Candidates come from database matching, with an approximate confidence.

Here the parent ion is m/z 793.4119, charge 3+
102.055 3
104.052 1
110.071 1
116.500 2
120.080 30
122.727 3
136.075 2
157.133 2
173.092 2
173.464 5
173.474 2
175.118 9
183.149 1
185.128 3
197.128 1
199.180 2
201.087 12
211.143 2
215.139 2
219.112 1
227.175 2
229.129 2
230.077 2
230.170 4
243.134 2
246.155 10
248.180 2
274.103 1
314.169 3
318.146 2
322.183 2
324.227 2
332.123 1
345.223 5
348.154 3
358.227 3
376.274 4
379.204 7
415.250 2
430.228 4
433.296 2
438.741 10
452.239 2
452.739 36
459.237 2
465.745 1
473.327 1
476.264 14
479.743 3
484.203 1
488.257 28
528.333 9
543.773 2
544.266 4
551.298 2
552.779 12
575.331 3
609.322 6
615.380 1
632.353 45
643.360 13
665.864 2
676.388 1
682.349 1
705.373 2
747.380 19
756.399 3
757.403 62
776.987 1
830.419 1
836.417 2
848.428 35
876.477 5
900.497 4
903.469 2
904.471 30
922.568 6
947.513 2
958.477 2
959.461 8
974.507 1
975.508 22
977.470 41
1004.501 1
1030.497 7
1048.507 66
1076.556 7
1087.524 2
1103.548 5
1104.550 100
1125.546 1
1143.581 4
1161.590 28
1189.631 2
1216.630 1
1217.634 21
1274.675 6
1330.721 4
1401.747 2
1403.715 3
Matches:
#1 (tmt)-QGLN(deam)NFAEILAETDGVMVAR: firm, 98%
Calculated monoisotopic mass: 2377.2151 Da
Explained intensity: 78%
Cleavages seen: 19 of 19
Protein match: Pyruvate kinase (CTHT_0017880, G0S2N6)
Protein positions: 258-277
Protein's organism: Chaetomium thermophilum
Observed mass: 2377.214 Da
Assignments:
102.06,Imm-E
104.05,Imm-M
120.08,Imm-F
157.13,LA-CO internal
173.09,AE-CO internal
175.12,y1
185.13,LA internal
199.18,IL-CO internal
201.09,AE internal
215.14,EI-CO internal
219.11,FA internal
227.18,IL internal
229.13,y2-NH3
230.08,N(deam)N internal
230.17,whole tag
243.13,EI internal
246.16,y2
274.10,TDG internal
314.17,AEI internal
345.22,y3
348.15,FAE internal
358.23,b1
415.25,b2
459.24,y4-NH3
476.26,y4
528.33,b3
575.33,y5
632.35,y6
643.36,b4
747.38,y7
757.40,b5
830.42,y8-H2O
848.43,y8
876.48,a6
904.47,b6
947.51,a7
958.48,b7-NH3
959.46,y9-H2O
975.51,b7
977.47,y9
1030.50,y10-H2O
1048.51,y10
1076.56,a8
1087.52,b8-NH3
1104.55,b8
1143.58,y11-H2O
1161.59,y11
1189.63,a9
1217.63,b9
1274.68,y12
1330.72,b10
1401.75,b11
1403.72,y13

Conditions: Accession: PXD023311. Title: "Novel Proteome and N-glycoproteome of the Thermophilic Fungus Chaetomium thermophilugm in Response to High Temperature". Sample source (organism): Thermochaetoides thermophila. Sample details: strain: CGMCC 3.17990; material: mycelium; medium: CCM medium; time: 3 days growth; temperature: 30, 50 and 55 °C mixed in one TMT set; fraction: 15. Protein digestion was performed with trypsin. These are HCD spectra acquired on Q Exactive Plus.